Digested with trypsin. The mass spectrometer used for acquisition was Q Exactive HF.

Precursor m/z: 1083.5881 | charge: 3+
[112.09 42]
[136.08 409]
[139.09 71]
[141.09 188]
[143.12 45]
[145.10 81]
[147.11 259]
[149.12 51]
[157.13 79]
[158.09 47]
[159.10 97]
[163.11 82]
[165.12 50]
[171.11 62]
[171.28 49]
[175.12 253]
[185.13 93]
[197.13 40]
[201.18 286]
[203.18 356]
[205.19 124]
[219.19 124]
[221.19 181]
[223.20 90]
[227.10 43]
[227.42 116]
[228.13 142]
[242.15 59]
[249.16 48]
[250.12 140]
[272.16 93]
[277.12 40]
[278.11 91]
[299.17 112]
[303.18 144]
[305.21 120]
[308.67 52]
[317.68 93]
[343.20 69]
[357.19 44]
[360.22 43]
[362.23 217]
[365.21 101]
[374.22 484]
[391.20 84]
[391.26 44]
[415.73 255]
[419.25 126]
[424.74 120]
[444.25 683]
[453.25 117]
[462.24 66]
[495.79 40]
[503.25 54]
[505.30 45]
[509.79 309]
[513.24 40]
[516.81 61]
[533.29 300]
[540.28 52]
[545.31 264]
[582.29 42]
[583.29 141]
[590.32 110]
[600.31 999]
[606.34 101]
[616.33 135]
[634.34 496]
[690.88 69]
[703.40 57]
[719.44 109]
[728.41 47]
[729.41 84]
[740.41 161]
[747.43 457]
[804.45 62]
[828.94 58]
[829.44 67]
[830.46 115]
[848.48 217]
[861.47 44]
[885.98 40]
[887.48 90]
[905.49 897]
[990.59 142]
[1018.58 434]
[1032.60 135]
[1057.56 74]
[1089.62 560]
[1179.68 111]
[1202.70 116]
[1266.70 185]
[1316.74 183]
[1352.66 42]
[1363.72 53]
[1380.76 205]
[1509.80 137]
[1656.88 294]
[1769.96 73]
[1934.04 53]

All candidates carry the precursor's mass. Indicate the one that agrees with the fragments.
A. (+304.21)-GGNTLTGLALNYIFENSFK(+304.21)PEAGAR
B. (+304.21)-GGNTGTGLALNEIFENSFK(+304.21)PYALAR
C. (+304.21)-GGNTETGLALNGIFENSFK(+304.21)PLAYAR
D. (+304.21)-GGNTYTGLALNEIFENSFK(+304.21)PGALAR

It is A, (+304.21)-GGNTLTGLALNYIFENSFK(+304.21)PEAGAR. The matched b and y ions number 26 for A, 5 for B, 5 for C and 6 for D.

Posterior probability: 0.99
Labelled peaks: 112.09 (imm R-NH3); 136.08 (imm Y); 143.12 (internal GL-CO); 157.13 (internal LA-CO); 158.09 (y1-NH3); 171.11 (internal GL); 175.12 (y1); 185.13 (internal LA); 227.10 (internal PE); 228.13 (internal LN); 242.15 (internal GLA); 250.12 (internal NY-CO); 272.16 (internal LTG); 278.11 (internal NY); 299.17 (internal ALN); 303.18 (y3); 357.19 (y4-NH3); 362.23 (b1); 374.22 (y4); 391.20 (internal LNY); 391.26 (a2); 419.25 (b2); 462.24 (internal ALNY); 503.25 (y5); 505.30 (a3); 516.81 (y7 2+); 533.29 (b3); 582.29 (y6-H2O); 583.29 (y6-NH3); 600.31 (y6); 616.33 (b4-H2O); 634.34 (b4); 690.88 (y10 2+); 719.44 (a5); 729.41 (b5-H2O); 747.43 (b5); 828.94 (y12 2+); 829.44 (y12 2+ M+1); 830.46 (b6-H2O); 848.48 (b6); 887.48 (b7-H2O); 905.49 (b7); 990.59 (a8); 1018.58 (b8); 1032.60 (y7); 1089.62 (b9); 1179.68 (y8); 1202.70 (b10); 1266.70 (y9); 1316.74 (b11); 1363.72 (y10-NH3); 1380.76 (y10); 1509.80 (y11); 1656.88 (y12); 1769.96 (y13)